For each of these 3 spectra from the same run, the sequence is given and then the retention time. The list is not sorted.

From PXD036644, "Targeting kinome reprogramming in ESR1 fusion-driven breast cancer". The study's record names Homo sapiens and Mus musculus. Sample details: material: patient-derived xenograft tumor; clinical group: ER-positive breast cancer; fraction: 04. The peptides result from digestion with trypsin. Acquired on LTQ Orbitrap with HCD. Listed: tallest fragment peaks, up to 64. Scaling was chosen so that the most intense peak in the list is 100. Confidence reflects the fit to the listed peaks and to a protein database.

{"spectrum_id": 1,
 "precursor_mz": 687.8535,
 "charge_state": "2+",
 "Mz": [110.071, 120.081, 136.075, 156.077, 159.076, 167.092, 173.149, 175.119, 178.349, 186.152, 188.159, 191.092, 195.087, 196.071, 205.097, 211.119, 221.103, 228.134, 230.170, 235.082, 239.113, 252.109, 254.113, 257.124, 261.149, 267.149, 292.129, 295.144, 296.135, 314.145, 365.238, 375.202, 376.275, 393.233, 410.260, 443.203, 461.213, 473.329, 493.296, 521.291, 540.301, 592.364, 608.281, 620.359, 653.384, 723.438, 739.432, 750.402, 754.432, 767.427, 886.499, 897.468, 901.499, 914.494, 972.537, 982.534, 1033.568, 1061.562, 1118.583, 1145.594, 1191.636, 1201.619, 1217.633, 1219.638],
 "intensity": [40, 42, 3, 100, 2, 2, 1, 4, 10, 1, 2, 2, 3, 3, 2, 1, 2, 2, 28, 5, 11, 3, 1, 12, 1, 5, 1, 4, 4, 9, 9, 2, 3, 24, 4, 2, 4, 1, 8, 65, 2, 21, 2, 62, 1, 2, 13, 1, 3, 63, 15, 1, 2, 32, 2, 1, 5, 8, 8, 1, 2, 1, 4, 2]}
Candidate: [+229.1629]-YQVFFFGTH
Assignment confidence: 0.99
Fragment assignments: 110.071 imm(H), 120.081 imm(F), 136.075 imm(Y), 156.077 y1, 159.076 GT internal, 205.097 FG internal, 228.134 QV internal, 230.170 cleaved tag, 239.113 y2-H2O, 257.124 y2, 267.149 FF-CO internal, 295.144 FF internal, 296.135 y3-H2O, 314.145 y3, 365.238 a1, 375.202 QVF internal, 393.233 b1, 443.203 y4-H2O, 461.213 y4, 493.296 a2, 521.291 b2, 592.364 a3, 608.281 y5, 620.359 b3, 739.432 a4, 750.402 b4-NH3, 767.427 b4, 886.499 a5, 897.468 b5-NH3, 914.494 b5, 1033.568 a6, 1061.562 b6, 1118.583 b7, 1191.636 a8, 1201.619 b8-H2O, 1219.638 b8
Eluted at 86.1 min

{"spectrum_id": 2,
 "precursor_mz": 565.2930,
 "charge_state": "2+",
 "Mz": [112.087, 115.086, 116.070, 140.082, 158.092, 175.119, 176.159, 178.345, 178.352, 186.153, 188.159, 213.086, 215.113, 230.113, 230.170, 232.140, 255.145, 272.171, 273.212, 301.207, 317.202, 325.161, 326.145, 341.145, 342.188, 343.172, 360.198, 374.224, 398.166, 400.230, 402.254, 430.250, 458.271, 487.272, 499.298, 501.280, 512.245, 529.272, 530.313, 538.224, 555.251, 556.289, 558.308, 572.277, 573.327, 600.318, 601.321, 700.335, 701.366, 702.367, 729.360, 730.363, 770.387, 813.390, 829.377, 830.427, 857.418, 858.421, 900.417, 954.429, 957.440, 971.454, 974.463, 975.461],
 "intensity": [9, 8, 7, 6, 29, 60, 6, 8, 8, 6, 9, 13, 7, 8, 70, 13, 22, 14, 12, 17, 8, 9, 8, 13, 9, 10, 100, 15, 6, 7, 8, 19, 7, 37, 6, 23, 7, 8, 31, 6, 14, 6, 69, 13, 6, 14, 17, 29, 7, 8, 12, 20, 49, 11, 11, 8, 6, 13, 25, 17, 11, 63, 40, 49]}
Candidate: [+229.1629]-AEGAPN[+0.9840]QGR
Assignment confidence: 0.99
Fragment assignments: 112.087 imm(R-NH3), 158.092 y1-NH3, 175.119 y1, 213.086 PN[+0.9840] internal, 215.113 y2-NH3, 230.170 cleaved tag, 232.140 y2, 273.212 a1, 301.207 b1, 341.145 PN[+0.9840]Q internal, 342.188 y3-H2O, 343.172 y3-NH3, 360.198 y3, 398.166 PN[+0.9840]QG internal, 402.254 a2, 430.250 b2, 487.272 b3, 530.313 a4, 555.251 y5-NH3, 556.289 precursor-H2O 2+, 558.308 b4, 572.277 y5, 700.335 y7, 770.387 b6, 829.377 y8
Eluted at 22.4 min

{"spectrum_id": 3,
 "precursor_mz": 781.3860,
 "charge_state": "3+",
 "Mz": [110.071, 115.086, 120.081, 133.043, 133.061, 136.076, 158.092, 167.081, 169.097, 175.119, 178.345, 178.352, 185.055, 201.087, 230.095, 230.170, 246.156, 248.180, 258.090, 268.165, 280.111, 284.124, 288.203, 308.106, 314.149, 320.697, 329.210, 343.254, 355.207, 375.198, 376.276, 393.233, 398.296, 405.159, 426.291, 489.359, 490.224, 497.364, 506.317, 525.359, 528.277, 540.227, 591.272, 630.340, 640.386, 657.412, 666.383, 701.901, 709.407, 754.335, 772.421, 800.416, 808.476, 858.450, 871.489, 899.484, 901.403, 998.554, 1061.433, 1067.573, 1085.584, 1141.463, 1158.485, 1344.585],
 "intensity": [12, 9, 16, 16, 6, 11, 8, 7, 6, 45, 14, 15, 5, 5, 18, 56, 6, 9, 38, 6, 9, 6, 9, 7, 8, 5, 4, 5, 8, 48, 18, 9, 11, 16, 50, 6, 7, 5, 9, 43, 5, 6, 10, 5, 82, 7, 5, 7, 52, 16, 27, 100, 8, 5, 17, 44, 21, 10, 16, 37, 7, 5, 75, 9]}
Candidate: [+229.1629]-PVVDC[+57.0215]VVSVPC[+57.0215]FYTDAER
Assignment confidence: 0.99
Fragment assignments: 120.081 imm(F), 133.043 imm(C(cam)), 136.076 imm(Y), 158.092 y1-NH3, 175.119 y1, 201.087 AE internal, 230.095 PC[+57.0215]-CO internal, 230.170 cleaved tag, 258.090 PC[+57.0215] internal, 280.111 C[+57.0215]F-CO internal, 308.106 C[+57.0215]F internal, 375.198 y3, 398.296 a2, 405.159 PC[+57.0215]F internal, 426.291 b2, 490.224 y4, 497.364 a3, 525.359 b3, 591.272 y5, 640.386 b4, 754.335 y6, 772.421 a5, 800.416 b5, 871.489 a6, 899.484 b6, 901.403 y7, 998.554 b7, 1061.433 y8, 1067.573 b8-H2O, 1085.584 b8, 1141.463 y9-NH3, 1158.485 y9, 1344.585 y11
Eluted at 86.5 min